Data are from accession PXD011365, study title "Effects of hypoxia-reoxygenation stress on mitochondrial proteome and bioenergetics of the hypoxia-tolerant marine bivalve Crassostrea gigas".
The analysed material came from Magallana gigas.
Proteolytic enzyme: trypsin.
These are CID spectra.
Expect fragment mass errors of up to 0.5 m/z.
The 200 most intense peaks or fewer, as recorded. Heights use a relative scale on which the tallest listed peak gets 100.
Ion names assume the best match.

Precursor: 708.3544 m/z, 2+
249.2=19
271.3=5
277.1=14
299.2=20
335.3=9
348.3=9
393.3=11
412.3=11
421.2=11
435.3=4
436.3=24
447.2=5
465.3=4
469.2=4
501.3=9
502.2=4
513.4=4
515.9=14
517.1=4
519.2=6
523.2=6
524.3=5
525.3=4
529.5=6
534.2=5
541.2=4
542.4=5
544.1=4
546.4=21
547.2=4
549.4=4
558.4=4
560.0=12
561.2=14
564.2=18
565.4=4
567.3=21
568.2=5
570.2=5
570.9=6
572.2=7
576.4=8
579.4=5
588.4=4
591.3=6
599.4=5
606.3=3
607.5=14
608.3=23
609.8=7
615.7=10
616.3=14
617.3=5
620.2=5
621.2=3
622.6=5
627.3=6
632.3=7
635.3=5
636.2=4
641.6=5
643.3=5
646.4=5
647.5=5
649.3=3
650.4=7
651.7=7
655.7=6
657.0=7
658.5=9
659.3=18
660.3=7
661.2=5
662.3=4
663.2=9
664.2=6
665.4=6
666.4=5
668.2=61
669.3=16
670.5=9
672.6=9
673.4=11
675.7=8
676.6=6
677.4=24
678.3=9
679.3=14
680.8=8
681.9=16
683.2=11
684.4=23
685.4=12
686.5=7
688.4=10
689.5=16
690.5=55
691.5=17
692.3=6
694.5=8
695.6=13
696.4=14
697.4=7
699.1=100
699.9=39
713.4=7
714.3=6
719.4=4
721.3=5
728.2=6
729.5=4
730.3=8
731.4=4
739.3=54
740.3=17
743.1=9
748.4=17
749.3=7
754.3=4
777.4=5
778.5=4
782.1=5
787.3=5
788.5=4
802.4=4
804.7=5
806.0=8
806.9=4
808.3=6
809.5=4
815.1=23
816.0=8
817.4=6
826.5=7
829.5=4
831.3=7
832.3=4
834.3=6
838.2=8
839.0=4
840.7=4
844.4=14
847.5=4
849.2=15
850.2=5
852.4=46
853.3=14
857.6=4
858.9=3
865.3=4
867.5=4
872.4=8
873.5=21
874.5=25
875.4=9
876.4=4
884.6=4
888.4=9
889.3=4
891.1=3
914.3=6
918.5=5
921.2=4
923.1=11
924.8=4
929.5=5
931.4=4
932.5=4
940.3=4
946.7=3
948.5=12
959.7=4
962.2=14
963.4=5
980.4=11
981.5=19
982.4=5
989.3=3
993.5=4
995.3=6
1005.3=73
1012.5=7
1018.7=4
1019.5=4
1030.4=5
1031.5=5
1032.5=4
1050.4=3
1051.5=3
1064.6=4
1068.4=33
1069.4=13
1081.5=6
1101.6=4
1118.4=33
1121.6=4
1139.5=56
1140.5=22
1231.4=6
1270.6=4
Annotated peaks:
  699.1 precursor-H2O++
  668.2 y6+
  1139.5 y11+
  739.3 y7+
  852.4 y8+
  1068.4 y10+
  677.4 b6+
  436.3 y4+
  1140.5 y11+ M+1
  567.3 y5+
  981.5 y9+
  249.2 a2+
  659.3 b6-H2O+
  564.2 b5+
  748.4 b7+
  740.3 y7+ M+1
  669.3 y6+ M+1
  277.1 b2+
  853.3 y8+ M+1
  1069.4 y10+ M+1
  980.4 b9+
  348.3 b3+
  678.3 b6+ M+1
  335.3 y3+
  730.3 b7-H2O+
  831.3 b8-H2O+
  749.3 b7+ M+1
  660.3 b6-H2O+ M+1
  1081.5 b10+
  568.2 y5+ M+1
  721.3 y7-H2O+
  982.4 y9+ M+1
  832.3 b8-H2O+ M+1
  731.4 b7-H2O+ M+1
  565.4 b5+ M+1
  1050.4 y10-H2O+
Possible peptides:
1. LYASELATMTTSK - 0.99
Modified residues: none | Error: -5.0 ppm | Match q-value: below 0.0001 | Protein's organism: Magallana gigas